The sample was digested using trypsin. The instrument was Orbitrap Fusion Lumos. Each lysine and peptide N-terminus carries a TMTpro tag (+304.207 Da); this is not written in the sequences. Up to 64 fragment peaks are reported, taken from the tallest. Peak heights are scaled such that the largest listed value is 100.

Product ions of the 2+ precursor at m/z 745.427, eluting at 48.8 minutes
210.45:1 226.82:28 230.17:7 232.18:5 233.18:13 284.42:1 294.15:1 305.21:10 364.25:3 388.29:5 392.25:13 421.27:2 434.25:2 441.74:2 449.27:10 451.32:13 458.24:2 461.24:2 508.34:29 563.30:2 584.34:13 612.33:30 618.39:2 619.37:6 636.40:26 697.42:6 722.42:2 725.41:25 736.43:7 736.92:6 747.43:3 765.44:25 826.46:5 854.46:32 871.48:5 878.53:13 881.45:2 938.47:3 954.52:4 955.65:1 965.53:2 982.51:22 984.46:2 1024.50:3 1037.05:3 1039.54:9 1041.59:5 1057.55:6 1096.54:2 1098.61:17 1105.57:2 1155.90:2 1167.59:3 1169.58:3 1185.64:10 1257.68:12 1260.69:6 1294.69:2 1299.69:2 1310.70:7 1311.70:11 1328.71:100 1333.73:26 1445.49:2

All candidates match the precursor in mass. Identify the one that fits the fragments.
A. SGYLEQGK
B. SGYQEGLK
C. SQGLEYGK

Choice A (SGYLEQGK). Matching b and y ions: 14 for A, 8 for B and 6 for C.

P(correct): 99%
Explained peaks:
- 854.46: b5
- 612.33: b3
- 508.34: y2
- 636.40: y3
- 725.41: b4
- 765.44: y4
- 982.51: b6
- 1098.61: y7
- 584.34: a3
- 878.53: y5
- 392.25: b1
- 451.32: y1
- 305.21: whole tag
- 449.27: b2
- 1039.54: b7
- 736.43: prec-18^2
- 619.37: y3-17
- 697.42: a4
- 736.92: prec-17^2
- 826.46: a5
- 1041.59: y6
- 954.52: a6
- 364.25: a1
- 747.43: y4-18
- 618.39: y3-18
- 421.27: a2